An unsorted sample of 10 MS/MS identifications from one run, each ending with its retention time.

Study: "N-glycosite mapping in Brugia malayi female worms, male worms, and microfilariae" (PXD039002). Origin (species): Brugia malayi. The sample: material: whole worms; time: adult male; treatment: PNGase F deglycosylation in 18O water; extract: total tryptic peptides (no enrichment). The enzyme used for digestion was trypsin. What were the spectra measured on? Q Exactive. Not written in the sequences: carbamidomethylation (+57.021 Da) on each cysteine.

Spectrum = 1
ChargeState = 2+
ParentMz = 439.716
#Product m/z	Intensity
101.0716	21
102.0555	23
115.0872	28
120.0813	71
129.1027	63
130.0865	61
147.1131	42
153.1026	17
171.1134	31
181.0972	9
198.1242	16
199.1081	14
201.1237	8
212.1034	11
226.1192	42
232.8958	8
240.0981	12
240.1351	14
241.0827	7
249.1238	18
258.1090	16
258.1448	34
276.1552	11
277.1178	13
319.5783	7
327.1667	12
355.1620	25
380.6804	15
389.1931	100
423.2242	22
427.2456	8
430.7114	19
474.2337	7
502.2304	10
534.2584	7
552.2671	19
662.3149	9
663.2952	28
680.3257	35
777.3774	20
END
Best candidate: TPQEFEK
Match confidence: 99%
Marked peaks: 101.0716 imm(Q), 102.0555 imm(E), 120.0813 imm(F), 129.1027 y1-H2O, 130.0865 y1-NH3, 147.1131 y1, 171.1134 a2, 181.0972 b2-H2O, 198.1242 int(PQ-CO), 199.1081 b2, 226.1192 int(PQ), 240.0981 int(QE-H2O), 249.1238 int(EF-CO), 258.1090 int(QE), 258.1448 y2-H2O, 276.1552 y2, 277.1178 int(EF), 327.1667 b3, 355.1620 int(PQE), 380.6804 y6-NH3++, 389.1931 y6++, 423.2242 y3, 430.7114 precursor-H2O++, 502.2304 int(PQEF), 534.2584 y4-H2O, 552.2671 y4, 662.3149 y5-H2O, 663.2952 y5-NH3, 680.3257 y5, 777.3774 y6
RT: 27.1 min

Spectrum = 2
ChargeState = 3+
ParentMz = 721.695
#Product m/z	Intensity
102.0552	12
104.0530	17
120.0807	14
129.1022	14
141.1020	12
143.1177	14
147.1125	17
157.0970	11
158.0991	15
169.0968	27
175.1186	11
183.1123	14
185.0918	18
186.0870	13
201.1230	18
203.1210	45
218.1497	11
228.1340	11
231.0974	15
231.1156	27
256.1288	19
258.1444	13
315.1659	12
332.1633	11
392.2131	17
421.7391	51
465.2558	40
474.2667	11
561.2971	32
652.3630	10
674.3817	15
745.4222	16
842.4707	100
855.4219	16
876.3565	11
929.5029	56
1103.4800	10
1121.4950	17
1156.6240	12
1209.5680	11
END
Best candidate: MVTEMGSASIGGISPALSANAAK
Match confidence: 99%
Marked peaks: 102.0552 imm(E), 104.0530 imm(M), 129.1022 y1-H2O, 141.1020 int(PA-CO), 147.1125 y1, 157.0970 int(SP-CO), 169.0968 int(PA), 185.0918 int(SP), 186.0870 int(AN), 201.1230 y2-NH3, 203.1210 a2, 218.1497 y2, 228.1340 int(IGG), 231.0974 int(TE), 231.1156 b2, 256.1288 int(SPA), 258.1444 int(SIG), 315.1659 int(SIGG), 332.1633 b3, 421.7391 y9++, 465.2558 y10++, 474.2667 y5, 561.2971 y6, 674.3817 y7, 745.4222 y8, 842.4707 y9, 876.3565 b9-H2O, 929.5029 y10, 1103.4800 b12-H2O, 1121.4950 b12, 1156.6240 y13
RT: 131.6 min

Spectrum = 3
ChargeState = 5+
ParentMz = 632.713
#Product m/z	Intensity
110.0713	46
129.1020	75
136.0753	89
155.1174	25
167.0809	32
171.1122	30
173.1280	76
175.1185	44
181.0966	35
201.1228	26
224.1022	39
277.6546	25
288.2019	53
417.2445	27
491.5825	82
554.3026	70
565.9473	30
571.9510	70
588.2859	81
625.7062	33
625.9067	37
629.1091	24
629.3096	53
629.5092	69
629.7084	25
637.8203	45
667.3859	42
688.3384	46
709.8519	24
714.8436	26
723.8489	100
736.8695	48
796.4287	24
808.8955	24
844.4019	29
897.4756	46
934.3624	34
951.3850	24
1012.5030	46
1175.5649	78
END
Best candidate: KDESEETDKISLAPSGPTVYDTEIHEIR
Match confidence: 99%
Marked peaks: 110.0713 imm(H), 136.0753 imm(Y), 173.1280 int(IS-CO), 175.1185 y1, 201.1228 int(IS), 277.6546 y4++, 288.2019 y2, 417.2445 y3, 491.5825 y12+++, 554.3026 y4, 571.9510 y15+++, 629.1091 precursor-H2O^5, 629.3096 b18+++, 637.8203 y10++, 667.3859 y5, 714.8436 b13-H2O++, 723.8489 b13++, 736.8695 y12++, 796.4287 y6, 808.8955 y14++, 844.4019 b16++, 897.4756 y7, 934.3624 b8, 1012.5030 y8
RT: 157.7 min

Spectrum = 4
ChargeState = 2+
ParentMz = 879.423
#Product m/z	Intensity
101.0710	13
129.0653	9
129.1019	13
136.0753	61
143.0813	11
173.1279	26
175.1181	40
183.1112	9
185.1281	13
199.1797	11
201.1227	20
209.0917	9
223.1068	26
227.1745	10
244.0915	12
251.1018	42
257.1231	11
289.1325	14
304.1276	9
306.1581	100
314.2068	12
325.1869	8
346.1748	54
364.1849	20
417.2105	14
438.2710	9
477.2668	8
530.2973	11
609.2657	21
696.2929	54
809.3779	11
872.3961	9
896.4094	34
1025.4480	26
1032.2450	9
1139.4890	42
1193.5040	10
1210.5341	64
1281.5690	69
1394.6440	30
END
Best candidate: YSILAANESISSTDMR
Match confidence: 99%
Marked peaks: 136.0753 imm(Y), 143.0813 int(AA), 173.1279 int(SI-CO), 175.1181 y1, 183.1112 int(SI-H2O), 185.1281 int(LA), 199.1797 int(IL-CO), 201.1227 int(SI), 223.1068 a2, 227.1745 int(IL), 244.0915 int(NE), 251.1018 b2, 257.1231 int(AAN), 289.1325 y2-NH3, 306.1581 y2, 314.2068 int(SIL), 346.1748 b3-H2O, 364.1849 b3, 477.2668 b4, 530.2973 b5-H2O, 609.2657 y5, 696.2929 y6, 809.3779 y7, 896.4094 y8, 1025.4480 y9, 1139.4890 y10, 1193.5040 y11-NH3, 1210.5341 y11, 1281.5690 y12, 1394.6440 y13
RT: 130.6 min

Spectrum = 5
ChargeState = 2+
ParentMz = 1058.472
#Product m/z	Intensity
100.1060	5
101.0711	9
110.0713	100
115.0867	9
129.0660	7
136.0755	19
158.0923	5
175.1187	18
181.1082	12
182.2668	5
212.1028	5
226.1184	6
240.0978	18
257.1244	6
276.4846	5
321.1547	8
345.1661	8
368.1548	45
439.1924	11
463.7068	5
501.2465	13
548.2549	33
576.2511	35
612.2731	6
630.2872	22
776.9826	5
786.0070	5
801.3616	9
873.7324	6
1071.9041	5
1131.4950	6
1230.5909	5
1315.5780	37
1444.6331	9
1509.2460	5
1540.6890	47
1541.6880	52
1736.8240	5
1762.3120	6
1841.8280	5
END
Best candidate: [-17.0265]-QQQAHPQPSGSELDEYYR
Match confidence: 99%
Marked peaks: 101.0711 imm(Q), 110.0713 imm(H), 136.0755 imm(Y), 158.0923 y1-NH3, 175.1187 y1, 212.1028 a2, 226.1184 int(PQ), 240.0978 b2, 257.1244 int(QQ), 321.1547 y2-NH3, 368.1548 b3, 439.1924 b4, 501.2465 y3, 548.2549 a5, 576.2511 b5, 612.2731 y4-H2O, 630.2872 y4, 801.3616 b7, 1131.4950 y9, 1315.5780 y11, 1540.6890 y13, 1541.6880 y13 isotope
RT: 111.9 min

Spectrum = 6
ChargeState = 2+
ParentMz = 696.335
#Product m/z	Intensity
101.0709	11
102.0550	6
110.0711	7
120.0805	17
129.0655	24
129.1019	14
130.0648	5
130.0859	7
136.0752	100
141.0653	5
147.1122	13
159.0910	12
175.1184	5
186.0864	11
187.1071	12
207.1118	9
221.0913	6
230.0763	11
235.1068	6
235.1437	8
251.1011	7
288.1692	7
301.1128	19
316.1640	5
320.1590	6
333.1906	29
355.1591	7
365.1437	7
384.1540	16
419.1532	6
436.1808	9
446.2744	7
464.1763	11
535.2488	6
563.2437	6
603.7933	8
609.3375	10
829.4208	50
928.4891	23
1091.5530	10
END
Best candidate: AGGDYVGYYIWK
Match confidence: 99%
Marked peaks: 101.0709 a2, 129.0655 b2, 129.1019 y1-H2O, 130.0859 y1-NH3, 136.0752 imm(Y), 147.1122 y1, 159.0910 imm(W), 186.0864 b3, 221.0913 int(GY), 230.0763 int(GGD), 301.1128 b4, 316.1640 y2-NH3, 320.1590 int(YVG), 333.1906 y2, 384.1540 int(GYY), 436.1808 a5, 446.2744 y3, 464.1763 b5, 535.2488 a6, 563.2437 b6, 603.7933 y9++, 609.3375 y4, 829.4208 y6, 928.4891 y7, 1091.5530 y8
RT: 142.6 min

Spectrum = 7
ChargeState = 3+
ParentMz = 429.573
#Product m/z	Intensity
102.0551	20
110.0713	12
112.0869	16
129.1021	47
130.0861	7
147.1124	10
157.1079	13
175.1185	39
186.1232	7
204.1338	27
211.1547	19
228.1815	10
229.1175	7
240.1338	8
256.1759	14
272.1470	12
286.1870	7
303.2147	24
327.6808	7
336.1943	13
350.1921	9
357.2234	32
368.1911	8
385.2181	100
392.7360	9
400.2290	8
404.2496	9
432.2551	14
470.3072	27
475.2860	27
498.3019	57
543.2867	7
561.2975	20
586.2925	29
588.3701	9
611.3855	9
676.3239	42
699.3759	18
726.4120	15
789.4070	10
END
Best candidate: RVEILDEEKR
Match confidence: 99%
Marked peaks: 102.0551 imm(E), 112.0869 imm(R-NH3), 157.1079 y1-H2O, 175.1185 y1, 228.1815 a2, 229.1175 int(VE), 256.1759 b2, 272.1470 y4-H2O++, 286.1870 y2-NH3, 303.2147 y2, 357.2234 a3, 368.1911 b3-NH3, 385.2181 b3, 432.2551 y3, 470.3072 a4, 498.3019 b4, 543.2867 y4-H2O, 561.2975 y4, 611.3855 b5, 676.3239 y5, 726.4120 b6, 789.4070 y6
RT: 149.4 min

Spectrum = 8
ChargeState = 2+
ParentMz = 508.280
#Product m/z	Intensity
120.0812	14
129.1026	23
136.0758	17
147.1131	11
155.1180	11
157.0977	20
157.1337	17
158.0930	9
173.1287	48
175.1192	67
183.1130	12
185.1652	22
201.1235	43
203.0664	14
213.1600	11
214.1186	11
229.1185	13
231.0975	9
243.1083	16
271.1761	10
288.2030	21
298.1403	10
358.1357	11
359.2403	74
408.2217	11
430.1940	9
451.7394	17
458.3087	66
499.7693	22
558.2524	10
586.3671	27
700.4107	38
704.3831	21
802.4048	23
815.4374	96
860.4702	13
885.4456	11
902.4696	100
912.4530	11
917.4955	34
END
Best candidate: LSDNQVALR
Match confidence: 99%
Marked peaks: 158.0930 y1-NH3, 173.1287 a2, 175.1192 y1, 183.1130 b2-H2O, 201.1235 b2, 203.0664 int(SD), 243.1083 int(NQ), 271.1761 y2-NH3, 288.2030 y2, 298.1403 b3-H2O, 358.1357 int(DNQ), 359.2403 y3, 408.2217 y7++, 430.1940 b4, 451.7394 y8++, 458.3087 y4, 499.7693 precursor-NH3++, 558.2524 b5, 586.3671 y5, 700.4107 y6, 815.4374 y7, 885.4456 y8-NH3, 902.4696 y8
RT: 109.7 min

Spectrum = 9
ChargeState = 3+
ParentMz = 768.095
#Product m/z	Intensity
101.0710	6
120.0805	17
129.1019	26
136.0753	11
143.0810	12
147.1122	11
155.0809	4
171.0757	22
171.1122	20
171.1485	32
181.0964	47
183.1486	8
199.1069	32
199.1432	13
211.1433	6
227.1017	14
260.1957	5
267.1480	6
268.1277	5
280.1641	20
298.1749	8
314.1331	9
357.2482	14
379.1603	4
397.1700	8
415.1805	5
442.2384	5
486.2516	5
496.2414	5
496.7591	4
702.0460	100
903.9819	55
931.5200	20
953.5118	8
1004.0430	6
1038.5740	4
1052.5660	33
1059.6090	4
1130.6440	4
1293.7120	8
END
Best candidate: VVPTVPESTVYAKPTFTQPLK
Match confidence: 99%
Marked peaks: 101.0710 imm(Q), 120.0805 imm(F), 129.1019 y1-H2O, 136.0753 imm(Y), 147.1122 y1, 171.1485 a2, 199.1432 b2, 260.1957 y2, 280.1641 int(VPT-H2O), 298.1749 int(VPT), 314.1331 int(PES), 357.2482 y3, 415.1805 int(PEST), 702.0460 y19+++, 903.9819 y16++, 931.5200 y8, 953.5118 y17++, 1004.0430 y18++, 1052.5660 y19++, 1059.6090 y9, 1130.6440 y10, 1293.7120 y11
RT: 145.2 min

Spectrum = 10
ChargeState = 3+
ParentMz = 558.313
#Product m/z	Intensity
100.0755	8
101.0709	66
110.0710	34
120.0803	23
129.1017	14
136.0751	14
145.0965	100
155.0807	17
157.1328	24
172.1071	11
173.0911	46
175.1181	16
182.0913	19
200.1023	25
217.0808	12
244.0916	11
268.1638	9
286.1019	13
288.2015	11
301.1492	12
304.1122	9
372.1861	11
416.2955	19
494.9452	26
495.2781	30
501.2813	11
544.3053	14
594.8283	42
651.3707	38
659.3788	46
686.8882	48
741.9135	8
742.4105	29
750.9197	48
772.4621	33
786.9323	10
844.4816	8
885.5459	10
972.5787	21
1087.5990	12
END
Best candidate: TAQAITDSLINELRK
Match confidence: 99%
Marked peaks: 101.0709 imm(Q), 129.1017 y1-H2O, 145.0965 a2, 155.0807 b2-H2O, 172.1071 int(AQ-CO), 173.0911 b2, 200.1023 int(AQ), 217.0808 int(TD), 244.0916 int(NE), 286.1019 int(TDS-H2O), 301.1492 b3, 304.1122 int(TDS), 372.1861 b4, 416.2955 y3, 544.3053 y9++, 594.8283 y10++, 651.3707 y11++, 659.3788 y5, 686.8882 y12++, 741.9135 y13-H2O++, 742.4105 y13-NH3++, 750.9197 y13++, 772.4621 y6, 885.5459 y7, 972.5787 y8, 1087.5990 y9
RT: 157.9 min